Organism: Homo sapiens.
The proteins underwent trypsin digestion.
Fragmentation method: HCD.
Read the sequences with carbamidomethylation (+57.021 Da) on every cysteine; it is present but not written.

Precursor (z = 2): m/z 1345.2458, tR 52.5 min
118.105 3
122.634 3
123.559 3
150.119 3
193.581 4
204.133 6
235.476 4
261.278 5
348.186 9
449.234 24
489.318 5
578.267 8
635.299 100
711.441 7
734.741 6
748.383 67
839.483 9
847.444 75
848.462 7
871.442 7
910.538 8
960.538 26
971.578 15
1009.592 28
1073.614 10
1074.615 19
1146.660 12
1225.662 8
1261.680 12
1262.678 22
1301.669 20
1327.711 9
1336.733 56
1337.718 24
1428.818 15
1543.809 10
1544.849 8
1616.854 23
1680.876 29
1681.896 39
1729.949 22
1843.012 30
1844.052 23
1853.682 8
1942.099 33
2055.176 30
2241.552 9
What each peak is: y2 (204.133) | y4 (348.186) | y5 (449.234) | y6 (578.267) | y7 (635.299) | b6 (711.441) | y8 (748.383) | b7 (839.483) | y9 (847.444) | b8 (910.538) | y10 (960.538) | b17^2 (971.578) | b9 (1009.592) | y11 (1073.614) | b10 (1146.660) | b11 (1261.680) | precursor-NH3^2 (1336.733) | y14 (1428.818) | y15 (1543.809) | b14 (1616.854) | y16 (1680.876) | b15 (1729.949) | b16 (1843.012) | b17 (1942.099) | b18 (2055.176)
Match: LKEQLVQAVHDNQILIVIGETGSGK (confident, 99%)
Modifications: none | Elemental formula: C118H201N33O38 | Intensity explained: 74% | Backbone bonds with an ion: 15 of 24 | Source protein: ATP-dependent RNA helicase DHX8 (DHX8, Q14562) | Location: 570-594 | Protein's organism: Homo sapiens | Stretches of unproven order: L1-V6, N12-I14, G22-S23, G24-K25